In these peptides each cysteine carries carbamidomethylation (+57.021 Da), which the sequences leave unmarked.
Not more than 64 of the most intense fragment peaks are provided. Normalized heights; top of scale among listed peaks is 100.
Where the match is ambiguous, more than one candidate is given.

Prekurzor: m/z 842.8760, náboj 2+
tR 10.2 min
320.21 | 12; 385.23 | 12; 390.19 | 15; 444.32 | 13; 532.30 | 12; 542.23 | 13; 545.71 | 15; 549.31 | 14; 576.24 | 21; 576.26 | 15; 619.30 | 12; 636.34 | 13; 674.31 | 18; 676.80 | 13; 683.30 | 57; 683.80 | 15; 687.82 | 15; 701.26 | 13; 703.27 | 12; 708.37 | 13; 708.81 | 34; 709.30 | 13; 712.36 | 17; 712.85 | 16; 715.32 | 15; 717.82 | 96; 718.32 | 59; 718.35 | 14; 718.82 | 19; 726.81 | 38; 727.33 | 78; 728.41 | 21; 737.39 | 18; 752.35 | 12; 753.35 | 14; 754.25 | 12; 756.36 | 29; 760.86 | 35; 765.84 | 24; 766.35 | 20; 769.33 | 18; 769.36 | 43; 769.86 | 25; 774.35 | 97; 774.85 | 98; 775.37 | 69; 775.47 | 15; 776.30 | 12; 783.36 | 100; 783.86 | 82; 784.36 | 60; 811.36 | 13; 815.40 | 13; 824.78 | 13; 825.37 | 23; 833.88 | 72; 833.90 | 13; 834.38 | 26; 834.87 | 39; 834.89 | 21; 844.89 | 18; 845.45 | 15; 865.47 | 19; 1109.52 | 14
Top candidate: SSSQGEDEKTSQTSLT 99%
Mods: none
Formula: C65H109N19O33
Calculated mass: 1683.7435 Da
Precursor error: -3.6 ppm
Explained intensity: 25%
Cleavages seen: 10 of 15
Source protein: Soluble lamin-associated protein of 75 kDa (FAM169A, Q9Y6X4)
Species: Homo sapiens
Neutral mass: 1683.737 Da
Termini: one end was not made by the enzyme
Residues the ladder does not order: G5-E6, D7-E8, Q12-T13
Peak assignments: 320.21 -> y3, 549.31 -> y5, 636.34 -> y6, 737.39 -> y7, 865.47 -> y8, 1109.52 -> y10, 712.36 -> y13²⁺, 390.19 -> b4, 576.24 -> b6, 683.30 -> b13²⁺, 726.81 -> b14²⁺, 783.36 -> b15²⁺, 532.30 -> y5-NH3, 619.30 -> y6-NH3, 674.31 -> b7-NH3, 833.88 -> precursor-H2O²⁺

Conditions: The analysed material came from Homo sapiens. Experimental condition: material: neural retina; clinical group: healthy (no visual impairment). Digest: chymotrypsin. The experiment used timsTOF Pro 2 as its mass spectrometer. MS2 resolution: low (0.5 m/z tolerance).